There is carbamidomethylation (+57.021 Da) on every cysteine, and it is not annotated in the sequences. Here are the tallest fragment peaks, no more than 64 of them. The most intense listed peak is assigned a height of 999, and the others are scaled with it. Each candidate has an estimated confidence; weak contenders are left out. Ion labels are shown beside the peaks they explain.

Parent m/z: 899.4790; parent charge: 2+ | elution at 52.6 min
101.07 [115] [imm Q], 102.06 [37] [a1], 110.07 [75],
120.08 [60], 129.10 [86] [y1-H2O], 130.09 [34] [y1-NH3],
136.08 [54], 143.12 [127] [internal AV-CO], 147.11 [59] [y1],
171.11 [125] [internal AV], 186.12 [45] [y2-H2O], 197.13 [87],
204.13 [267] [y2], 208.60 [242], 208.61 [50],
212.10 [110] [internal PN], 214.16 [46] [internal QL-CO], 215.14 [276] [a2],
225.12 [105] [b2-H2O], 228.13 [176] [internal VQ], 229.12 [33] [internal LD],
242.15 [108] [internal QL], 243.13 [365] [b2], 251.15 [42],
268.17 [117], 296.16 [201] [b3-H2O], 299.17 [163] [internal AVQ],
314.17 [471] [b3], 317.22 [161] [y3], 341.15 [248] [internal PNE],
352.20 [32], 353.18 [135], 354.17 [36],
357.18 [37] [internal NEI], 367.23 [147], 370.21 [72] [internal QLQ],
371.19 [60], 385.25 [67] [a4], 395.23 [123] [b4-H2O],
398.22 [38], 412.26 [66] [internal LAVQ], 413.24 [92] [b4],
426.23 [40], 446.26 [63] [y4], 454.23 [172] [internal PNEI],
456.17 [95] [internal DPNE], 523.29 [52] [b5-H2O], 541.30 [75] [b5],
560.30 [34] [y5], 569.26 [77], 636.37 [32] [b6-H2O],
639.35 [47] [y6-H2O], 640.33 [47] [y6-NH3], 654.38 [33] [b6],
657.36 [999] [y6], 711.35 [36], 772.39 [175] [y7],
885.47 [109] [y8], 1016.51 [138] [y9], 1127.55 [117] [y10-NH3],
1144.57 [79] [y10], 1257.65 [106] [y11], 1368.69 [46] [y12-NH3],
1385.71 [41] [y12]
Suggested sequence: ELAVQLQMLDPNEIGK
Conf.: 99%
Modifications: none
Elemental formula: C78H132N20O26S
Backbone bonds with an ion: 14 of 15
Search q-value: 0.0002
Residues whose order the peaks leave open: E1-L2

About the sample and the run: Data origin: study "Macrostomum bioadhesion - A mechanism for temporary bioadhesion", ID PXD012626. The sample material stems from Macrostomum lignano. The sample: strain: DV1; material: tail tissue; extract: deglycosylated. Proteins were digested with trypsin. How were the spectra acquired? On Q Exactive, using HCD.